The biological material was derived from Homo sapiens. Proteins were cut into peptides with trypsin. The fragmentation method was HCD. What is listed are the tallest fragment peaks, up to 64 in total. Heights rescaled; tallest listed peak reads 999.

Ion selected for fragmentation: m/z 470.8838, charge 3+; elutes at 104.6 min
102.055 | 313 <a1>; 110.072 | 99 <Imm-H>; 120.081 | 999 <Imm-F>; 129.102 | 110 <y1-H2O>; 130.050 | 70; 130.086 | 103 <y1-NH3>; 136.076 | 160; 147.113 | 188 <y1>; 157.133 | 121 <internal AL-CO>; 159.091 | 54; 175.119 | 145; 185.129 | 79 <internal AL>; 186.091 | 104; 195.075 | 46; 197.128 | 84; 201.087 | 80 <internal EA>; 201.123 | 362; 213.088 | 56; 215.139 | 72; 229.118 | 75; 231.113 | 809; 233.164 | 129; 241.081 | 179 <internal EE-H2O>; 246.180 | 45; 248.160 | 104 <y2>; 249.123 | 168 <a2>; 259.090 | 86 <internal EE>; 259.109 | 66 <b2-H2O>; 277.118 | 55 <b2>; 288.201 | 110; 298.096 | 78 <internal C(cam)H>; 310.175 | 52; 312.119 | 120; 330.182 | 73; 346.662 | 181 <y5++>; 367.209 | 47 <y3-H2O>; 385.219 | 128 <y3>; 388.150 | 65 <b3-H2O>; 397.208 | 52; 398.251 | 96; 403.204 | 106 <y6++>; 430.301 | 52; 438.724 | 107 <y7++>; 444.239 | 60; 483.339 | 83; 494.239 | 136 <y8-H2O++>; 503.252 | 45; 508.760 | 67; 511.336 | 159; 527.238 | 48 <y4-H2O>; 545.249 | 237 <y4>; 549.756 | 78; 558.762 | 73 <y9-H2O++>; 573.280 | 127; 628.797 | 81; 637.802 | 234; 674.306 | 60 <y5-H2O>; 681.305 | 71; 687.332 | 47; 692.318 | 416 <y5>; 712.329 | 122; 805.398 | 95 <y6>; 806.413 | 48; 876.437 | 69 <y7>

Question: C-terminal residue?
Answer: It is lysine (K).

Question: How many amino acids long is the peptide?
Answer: 11 residues long.

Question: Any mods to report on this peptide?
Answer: Yes: carbamidomethylation on C8.

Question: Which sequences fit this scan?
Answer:
* EFEEALFC(cam)HTK (confidence 0.99)

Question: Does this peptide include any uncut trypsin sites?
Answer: No site was missed.

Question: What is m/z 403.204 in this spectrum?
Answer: That peak, m/z 403.204, is y6++: the last 6 residues (LFCHTK), charge 2+.

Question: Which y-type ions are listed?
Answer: y1, y2, y3, y4, y5, y6 and y7.